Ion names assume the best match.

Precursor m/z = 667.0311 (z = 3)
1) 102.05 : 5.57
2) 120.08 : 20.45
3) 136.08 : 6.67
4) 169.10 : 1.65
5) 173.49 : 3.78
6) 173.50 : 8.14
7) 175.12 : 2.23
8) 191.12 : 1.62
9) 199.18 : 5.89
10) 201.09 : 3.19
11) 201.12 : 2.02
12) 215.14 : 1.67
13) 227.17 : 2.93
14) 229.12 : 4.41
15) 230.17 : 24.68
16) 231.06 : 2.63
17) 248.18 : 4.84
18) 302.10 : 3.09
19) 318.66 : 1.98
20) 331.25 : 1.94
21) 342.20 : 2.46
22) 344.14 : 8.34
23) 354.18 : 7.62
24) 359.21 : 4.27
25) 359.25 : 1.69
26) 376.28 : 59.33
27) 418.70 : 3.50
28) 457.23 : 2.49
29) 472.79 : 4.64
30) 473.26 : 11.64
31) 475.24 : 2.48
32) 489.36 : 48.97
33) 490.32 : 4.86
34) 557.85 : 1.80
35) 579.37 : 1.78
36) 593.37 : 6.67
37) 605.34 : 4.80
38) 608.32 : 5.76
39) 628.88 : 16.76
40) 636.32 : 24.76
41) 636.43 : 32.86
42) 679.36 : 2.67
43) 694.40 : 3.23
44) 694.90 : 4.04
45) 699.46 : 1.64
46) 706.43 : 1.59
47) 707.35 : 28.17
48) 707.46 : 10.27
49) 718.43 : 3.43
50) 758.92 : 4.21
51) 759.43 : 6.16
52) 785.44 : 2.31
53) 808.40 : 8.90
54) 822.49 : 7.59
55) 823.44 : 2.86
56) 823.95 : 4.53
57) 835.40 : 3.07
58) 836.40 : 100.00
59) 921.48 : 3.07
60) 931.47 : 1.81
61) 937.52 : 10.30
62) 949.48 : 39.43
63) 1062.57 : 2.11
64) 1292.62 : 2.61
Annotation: y1 at 376.28, y2 at 489.36, y3 at 636.43, y4 at 707.46, y5 at 822.49, y6 at 937.52, b1 at 359.21, b2 at 473.26, b3 at 636.32, b4 at 707.35, b5 at 836.40, b6 at 949.48, b7 at 1062.57, b9 at 1292.62, y1-NH3 at 359.25, b6-H2O at 931.47, a3 at 608.32, a4 at 679.36, a5 at 808.40, a6 at 921.48, int. LL-CO at 199.18, int. AE at 201.09, int. LD-CO at 201.12, int. LL at 227.17, int. LD at 229.12, int. DD at 231.06, int. DDA at 302.10, int. LLD at 342.20, int. LDD at 344.14, int. LLDD at 457.23, E immonium at 102.05, F immonium at 120.08, Y immonium at 136.08, intact tag at 230.17
What it could be:
* (tmt)-ENYAELLDDAFLK(tmt) (prob. 99%)
Modifications: a TMT 6/10/11-plex tag on the N-terminus and a TMT 6/10/11-plex tag on K13
Formula: C86[13C]8H145N17[15N]2O28
Calculated mass: 1998.0716 Da
Share of listed intensity explained: 81%
Observed mass: 1998.071 Da
Order not shown by the fragments: none

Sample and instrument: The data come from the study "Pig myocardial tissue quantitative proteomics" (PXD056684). Organism: Sus scrofa domesticus. Recorded for this sample: strain: Large White; material: myocardial tissue. For digestion, trypsin was used. These are HCD spectra acquired on Orbitrap Fusion.